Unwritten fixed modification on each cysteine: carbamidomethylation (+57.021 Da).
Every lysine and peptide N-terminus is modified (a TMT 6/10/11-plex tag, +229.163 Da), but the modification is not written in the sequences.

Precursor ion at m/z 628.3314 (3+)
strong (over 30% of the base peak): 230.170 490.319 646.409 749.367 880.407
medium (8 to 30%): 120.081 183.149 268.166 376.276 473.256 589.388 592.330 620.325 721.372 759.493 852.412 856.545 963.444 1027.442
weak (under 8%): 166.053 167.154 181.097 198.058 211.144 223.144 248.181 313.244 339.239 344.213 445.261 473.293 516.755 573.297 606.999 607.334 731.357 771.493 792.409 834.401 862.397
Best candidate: GGEFEMM(+15.99)PLGVNK [0.99]
Modifications: oxidation on M7; Chemical formula: C77[13C]8H137N17[15N]2O24S2; Monoisotopic mass: 1881.9734 Da; Cleavages seen: 11 of 12; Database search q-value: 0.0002
Interpreted peaks: {"imm F": 120.081, "internal-PL-CO": 183.149, "internal-PL": 211.144, "whole tag": 230.170, "internal-PLG": 268.166, "b2": 344.213, "y1": 376.276, "a3": 445.261, "b3": 473.256, "y2-NH3": 473.293, "y2": 490.319, "y3": 589.388, "a4": 592.330, "precursor-CH4SO+++": 606.999, "precursor-CH4SO+++ iso1": 607.334, "b4": 620.325, "y4": 646.409, "a5": 721.372, "b5-H2O": 731.357, "b5": 749.367, "y5": 759.493, "a6": 852.412, "y6": 856.545, "b6-H2O": 862.397, "b6": 880.407, "b7-CH4SO": 963.444, "b7": 1027.442}

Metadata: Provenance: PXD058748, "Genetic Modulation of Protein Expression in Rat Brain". Sample from Rattus norvegicus. The sample: material: whole brain. Proteolysis: trypsin. Tandem mass spectra were obtained on Orbitrap Fusion by means of HCD fragmentation.